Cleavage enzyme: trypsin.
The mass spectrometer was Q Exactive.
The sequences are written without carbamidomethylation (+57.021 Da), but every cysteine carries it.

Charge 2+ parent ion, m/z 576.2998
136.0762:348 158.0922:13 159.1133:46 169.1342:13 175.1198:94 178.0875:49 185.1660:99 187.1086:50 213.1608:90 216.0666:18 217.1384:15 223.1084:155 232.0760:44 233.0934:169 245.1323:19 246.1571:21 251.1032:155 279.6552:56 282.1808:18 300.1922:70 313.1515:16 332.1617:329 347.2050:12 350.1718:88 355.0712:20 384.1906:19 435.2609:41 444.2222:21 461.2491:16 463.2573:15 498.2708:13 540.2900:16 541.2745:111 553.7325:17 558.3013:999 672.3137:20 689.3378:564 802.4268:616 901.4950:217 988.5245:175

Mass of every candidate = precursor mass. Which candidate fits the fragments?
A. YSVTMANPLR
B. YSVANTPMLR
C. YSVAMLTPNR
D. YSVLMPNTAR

D, namely YSVLMPNTAR.

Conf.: near certain, 99%
Labelled peaks: y5 = 558.3013, y7 = 802.4268, y6 = 689.3378, immonium Y = 136.0762, b3-H2O = 332.1617, y8 = 901.4950, y9 = 988.5245, b2-H2O = 233.0934, a2 = 223.1084, b2 = 251.1032, y5-NH3 = 541.2745, internal VL-CO = 185.1660, y1 = 175.1198, internal VL = 213.1608, b3 = 350.1718, internal SVL = 300.1922, y5++ = 279.6552, internal SV = 187.1086, internal SV-CO = 159.1133, a4 = 435.2609, y2 = 246.1571, y4-NH3 = 444.2222, y6-NH3 = 672.3137, internal LM = 245.1323, internal PNTA = 384.1906, internal SVL-H2O = 282.1808, y5-H2O = 540.2900, y4 = 461.2491, internal PNT = 313.1515, b4 = 463.2573, internal LM-CO = 217.1384, y1-NH3 = 158.0922, y3 = 347.2050